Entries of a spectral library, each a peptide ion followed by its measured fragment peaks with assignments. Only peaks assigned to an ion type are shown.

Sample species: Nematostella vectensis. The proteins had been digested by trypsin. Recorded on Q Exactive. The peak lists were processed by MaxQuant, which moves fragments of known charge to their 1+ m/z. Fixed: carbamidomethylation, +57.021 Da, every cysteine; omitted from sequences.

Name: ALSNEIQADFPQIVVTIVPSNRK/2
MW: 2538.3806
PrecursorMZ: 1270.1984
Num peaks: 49
244.0938 1 int. NE
331.1242 3 int. SNE
339.2050 1 int. PQI
357.1776 1 int. NEI
444.2091 2 int. LSNE
497.2354 2 b5-H2O
498.2170 2 b5-NH3
515.2466 9 b5
584.3166 3 y5-NH3
600.3367 1 a6
601.3416 50 y5
610.3203 1 b6-H2O
611.3036 3 b6-NH3
628.3300 5 b6
683.3929 1 y6-NH3
700.4097 21 y6
739.3660 2 b7-NH3
756.3869 3 b7
799.4713 1 y14++
813.4954 5 y7
827.4239 4 b8
914.5419 15 y8
924.4426 2 b9-H2O
925.4356 3 b9-NH3
942.4506 9 b9
1013.0822 2 y18++
1013.6055 13 y9
1071.5209 1 b10-H2O
1072.5002 2 b10-NH3
1089.5222 8 b10
1112.6787 10 y10
1169.1194 1 y21-H2O++
1225.7714 2 y11
1261.2039 1 precursor-H2O++
1314.6444 1 b12
1353.8317 2 y12
1410.6805 2 b13-NH3
1427.7140 2 b13
1450.8715 35 y13
1526.7987 1 b14
1597.9457 22 y14
1625.8700 2 b15
1712.9664 12 y15
1784.0023 13 y16
1912.0643 12 y17
1939.0731 2 b18
2025.1516 1 y18
2355.2937 4 y21
2539.3965 100 precursor
Confidence: 0.99

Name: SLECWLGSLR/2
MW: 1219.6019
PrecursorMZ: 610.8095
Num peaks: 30
86.0970 35 imm L/I
102.0552 6 imm E
133.0431 7 imm C(cam)
159.0917 13 imm W
173.1285 100 a2
175.1194 12 y1
183.1124 1 b2-H2O
201.1234 44 b2
215.1380 1 int. LE-CO
243.1337 4 int. LE
272.0699 6 int. EC-H2O
288.2023 2 y2
290.0795 8 int. EC
312.1539 1 b3-H2O
319.1225 4 int. CW-CO
330.1658 7 b3
347.1168 5 int. CW
366.2138 2 y6++
375.2339 5 y3
403.1623 1 int. LEC
414.2435 1 y4-H2O
432.2568 58 y4
458.1492 7 int. ECW-H2O
476.1588 1 int. ECW
490.1991 2 b4
545.3402 36 y5
731.4193 41 y6
891.4491 50 y7
1002.4819 5 y8-H2O
1020.4926 40 y8
Confidence: 0.99

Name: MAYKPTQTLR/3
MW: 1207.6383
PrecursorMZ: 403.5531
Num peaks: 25
84.0449 4 imm Q-NH3
84.0813 23 imm K-NH3
86.0969 16 imm L/I
101.0713 3 imm Q
101.1079 1 imm K
104.0532 53 imm M
112.0872 1 imm R-NH3
136.0757 20 imm Y
158.0925 2 y1-NH3
175.0901 20 a2
175.1188 15 y1
203.0845 5 b2
288.2014 2 y2
389.2518 6 y3
413.2482 2 y7-H2O++
500.2823 2 y4-NH3
503.7856 2 y8++
517.3079 4 y4
618.3560 5 y5
697.3995 4 y6-H2O
698.3866 4 y6-NH3
715.4088 100 y6
826.4802 4 y7-NH3
843.5038 25 y7
1077.6049 10 y9
Confidence: 0.99

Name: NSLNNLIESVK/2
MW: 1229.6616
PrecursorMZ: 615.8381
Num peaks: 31
86.0969 100 imm L/I
87.0558 31 a1
129.1026 25 y1-H2O
130.0865 21 y1-NH3
147.1129 42 y1
173.1288 18 int. SL-CO
174.0875 53 a2
184.0720 17 b2-H2O
199.0713 18 int. ES-H2O
200.1383 4 int. LN-CO
201.1226 8 int. SL
202.0821 57 b2
217.0822 14 int. ES
228.1333 7 int. LN
229.0936 6 int. NN
287.1731 4 a3
297.1551 18 b3-H2O
298.1390 6 b3-NH3
315.1650 40 b3
333.2118 33 y3
342.1755 16 int. LNN
444.2450 6 y4-H2O
455.2603 7 int. LNNL
462.2564 45 y4
575.3405 51 y5
606.8269 4 precursor-H2O++
688.4227 15 y6
802.4658 33 y7
899.4813 7 y8-NH3
916.5098 83 y8
1029.5979 40 y9
Confidence: 0.99